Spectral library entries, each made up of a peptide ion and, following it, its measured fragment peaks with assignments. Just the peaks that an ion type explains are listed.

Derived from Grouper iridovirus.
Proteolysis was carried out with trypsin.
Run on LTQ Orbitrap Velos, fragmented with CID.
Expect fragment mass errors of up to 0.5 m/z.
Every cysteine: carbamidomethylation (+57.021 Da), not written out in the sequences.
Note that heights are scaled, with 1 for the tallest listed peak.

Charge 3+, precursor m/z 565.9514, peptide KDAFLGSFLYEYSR
262.11; 0.09 <y2>
359.13; 0.34 <y5++>
415.81; 0.19 <y6++>
425.09; 0.55 <y3>
426.24; 0.10 <y3 isotope>
462.29; 0.07 <b4>
481.42; 0.08 <b9-H2O++>
489.44; 0.04 <y7++>
490.28; 0.43 <b9++>
536.25; 0.04 <y4-H2O>
554.24; 0.62 <y4>
555.38; 0.17 <y4 isotope>
575.45; 0.06 <b5>
627.32; 0.12 <b11-H2O++>
636.52; 0.21 <b11++>
717.31; 1.00 <y5>
718.37; 0.47 <y5 isotope>
761.51; 0.04 <b13++>
830.54; 0.08 <y6>
866.57; 0.28 <b8>
867.43; 0.14 <b8 isotope>
979.61; 0.09 <b9>
980.53; 0.05 <b9 isotope>
Probability correct: 99%